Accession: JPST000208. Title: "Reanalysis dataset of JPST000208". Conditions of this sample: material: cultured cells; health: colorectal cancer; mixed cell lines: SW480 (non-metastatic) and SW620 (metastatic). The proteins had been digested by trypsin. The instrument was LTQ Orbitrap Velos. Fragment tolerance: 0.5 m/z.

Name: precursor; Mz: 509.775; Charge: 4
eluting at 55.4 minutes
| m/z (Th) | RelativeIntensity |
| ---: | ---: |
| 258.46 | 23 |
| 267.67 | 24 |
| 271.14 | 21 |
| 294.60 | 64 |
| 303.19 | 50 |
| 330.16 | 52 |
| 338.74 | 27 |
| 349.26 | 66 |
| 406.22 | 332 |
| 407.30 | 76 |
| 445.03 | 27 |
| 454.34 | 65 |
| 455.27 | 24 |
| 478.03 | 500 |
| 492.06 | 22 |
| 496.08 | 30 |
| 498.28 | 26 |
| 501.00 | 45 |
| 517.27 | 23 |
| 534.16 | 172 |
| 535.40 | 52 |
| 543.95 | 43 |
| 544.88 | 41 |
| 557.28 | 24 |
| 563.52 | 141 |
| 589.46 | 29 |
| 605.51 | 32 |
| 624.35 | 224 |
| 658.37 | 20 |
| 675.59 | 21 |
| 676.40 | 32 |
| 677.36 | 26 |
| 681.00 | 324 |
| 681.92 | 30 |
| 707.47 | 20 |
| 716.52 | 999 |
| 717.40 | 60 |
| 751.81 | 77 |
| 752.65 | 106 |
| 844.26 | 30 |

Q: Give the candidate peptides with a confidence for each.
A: RGMTVEGLKQFIAAQGSSR
Confidence: secure
Other candidates: nothing close

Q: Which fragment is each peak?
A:
* 349.26 = y(3)
* 406.22 = y(4)
* 407.30 = y(4) iso1
* 478.03 = b(13)(3+) or b(9)-18(2+)
* 534.16 = y(5)
* 563.52 = b(16)(3+)
* 605.51 = y(6)
* 624.35 = b(11)(2+)
* 676.40 = y(7)
* 681.00 = b(12)(2+)
* 716.52 = b(13)(2+)

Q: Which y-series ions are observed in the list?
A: y3, y4, y5, y6 and y7.

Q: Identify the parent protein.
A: Bifunctional glutamate/proline--tRNA ligase (EPRS1, P07814), residues 464 to 482.

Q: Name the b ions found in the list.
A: b11, b12, b13 and b16.

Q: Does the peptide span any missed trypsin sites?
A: 2 skipped, after R1 and K9.